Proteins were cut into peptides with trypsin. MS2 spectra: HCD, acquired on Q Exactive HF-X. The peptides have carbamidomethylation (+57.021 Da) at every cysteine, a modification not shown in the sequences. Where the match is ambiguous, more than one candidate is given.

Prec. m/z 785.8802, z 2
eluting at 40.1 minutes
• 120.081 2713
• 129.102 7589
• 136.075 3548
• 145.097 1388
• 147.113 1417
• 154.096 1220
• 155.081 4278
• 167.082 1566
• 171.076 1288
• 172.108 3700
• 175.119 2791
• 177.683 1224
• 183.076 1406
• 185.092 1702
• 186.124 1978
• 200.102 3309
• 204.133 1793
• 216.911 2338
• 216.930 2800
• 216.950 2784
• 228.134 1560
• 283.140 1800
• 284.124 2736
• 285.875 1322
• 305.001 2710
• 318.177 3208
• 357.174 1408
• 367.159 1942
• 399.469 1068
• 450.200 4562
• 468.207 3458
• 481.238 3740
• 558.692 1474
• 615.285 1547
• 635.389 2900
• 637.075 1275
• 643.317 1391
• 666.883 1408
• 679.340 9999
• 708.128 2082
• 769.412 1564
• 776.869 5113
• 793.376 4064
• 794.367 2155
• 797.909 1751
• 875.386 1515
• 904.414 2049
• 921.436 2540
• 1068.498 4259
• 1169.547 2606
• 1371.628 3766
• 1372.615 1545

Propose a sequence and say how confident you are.
QATTTFQNPTYGGKG (prob. 0.99)

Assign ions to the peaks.
120.081: imm(F)
136.075: imm(Y)
172.108: a2
183.076: b2-NH3
186.124: y2-H2O
200.102: b2
204.133: y2
283.140: b3-H2O
284.124: b3-NH3
318.177: y4
481.238: y5
679.340: y7
776.869: precursor-H2O(2+)
793.376: y8
875.386: b8-NH3
904.414: y9-NH3
921.436: y9
1068.498: y10
1169.547: y11
1371.628: y13

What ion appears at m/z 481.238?
The ion y5 accounts for m/z 481.238: the last 5 residues (YGGKG), charge 1+.

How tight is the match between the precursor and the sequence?
Error in ppm: +2.2 (calculated m/z 785.8784).

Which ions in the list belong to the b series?
b2.

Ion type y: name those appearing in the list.
y2, y4, y5, y7, y8, y9, y10, y11 and y13.